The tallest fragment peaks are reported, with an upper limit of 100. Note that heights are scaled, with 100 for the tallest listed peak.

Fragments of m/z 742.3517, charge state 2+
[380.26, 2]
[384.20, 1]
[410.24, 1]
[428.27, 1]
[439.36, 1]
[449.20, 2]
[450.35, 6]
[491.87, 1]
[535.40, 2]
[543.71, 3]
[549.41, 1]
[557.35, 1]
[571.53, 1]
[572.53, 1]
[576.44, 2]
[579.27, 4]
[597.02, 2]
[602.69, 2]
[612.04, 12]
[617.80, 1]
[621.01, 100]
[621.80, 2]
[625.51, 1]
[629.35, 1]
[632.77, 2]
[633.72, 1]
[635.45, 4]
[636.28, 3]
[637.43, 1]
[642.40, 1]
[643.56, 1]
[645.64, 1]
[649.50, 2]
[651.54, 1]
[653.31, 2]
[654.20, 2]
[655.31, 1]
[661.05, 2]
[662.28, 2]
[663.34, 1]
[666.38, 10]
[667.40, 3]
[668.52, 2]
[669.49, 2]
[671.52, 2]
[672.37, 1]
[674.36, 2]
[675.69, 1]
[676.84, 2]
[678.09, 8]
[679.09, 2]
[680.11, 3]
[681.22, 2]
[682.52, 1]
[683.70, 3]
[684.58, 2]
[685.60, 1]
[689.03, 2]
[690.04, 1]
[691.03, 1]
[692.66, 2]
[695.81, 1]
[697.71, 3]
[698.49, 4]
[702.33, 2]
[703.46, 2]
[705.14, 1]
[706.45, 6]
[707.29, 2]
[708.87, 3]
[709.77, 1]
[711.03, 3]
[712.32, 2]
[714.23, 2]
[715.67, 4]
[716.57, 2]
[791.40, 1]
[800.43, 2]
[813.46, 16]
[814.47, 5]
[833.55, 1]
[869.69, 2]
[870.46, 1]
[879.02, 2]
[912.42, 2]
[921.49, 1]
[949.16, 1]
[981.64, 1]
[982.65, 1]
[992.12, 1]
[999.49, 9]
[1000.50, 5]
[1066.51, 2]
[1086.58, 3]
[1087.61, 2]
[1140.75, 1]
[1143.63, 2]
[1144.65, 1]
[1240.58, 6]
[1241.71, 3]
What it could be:
1) ENPGSWFSEFKR (confidence 0.99)
PTMs: none | Monoisotopic mass: 1482.6892 Da | Error: -0.2 ppm | Matched intensity: 58% | Cleavages seen: 9 of 11 | Observed mass: 1482.689 Da | Residues the ladder does not order: F10-R12
Fragment matches: b4-H2O at 380.26 | y3 at 450.35 | y8++ at 543.71 | y4 at 579.27 | y10-H2O++ at 612.04 | y10++ at 621.01 | y5 at 666.38 | y5 13C at 667.40 | y11++ at 678.09 | y6 at 813.46 | y6 13C at 814.47 | y7 at 999.49 | y7 13C at 1000.50 | y8 at 1086.58 | y8 13C at 1087.61 | y9 at 1143.63 | y9 13C at 1144.65 | y10 at 1240.58 | y10 13C at 1241.71

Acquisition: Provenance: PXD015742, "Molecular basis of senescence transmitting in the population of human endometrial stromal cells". Source organism: Homo sapiens. Recorded for this sample: strain: endometrial stromal cells from menstrual blood; material: conditioned medium (secretome); treatment: sublethal H2O2 oxidative stress (senescent); time: 7 days after oxidative stress; medium: serum-free DMEM/F12, 16 h conditioning. The digesting enzyme was trypsin. The instrument in this experiment was LTQ Orbitrap Velos. Low-resolution MS/MS; allow 0.5 m/z on fragment masses.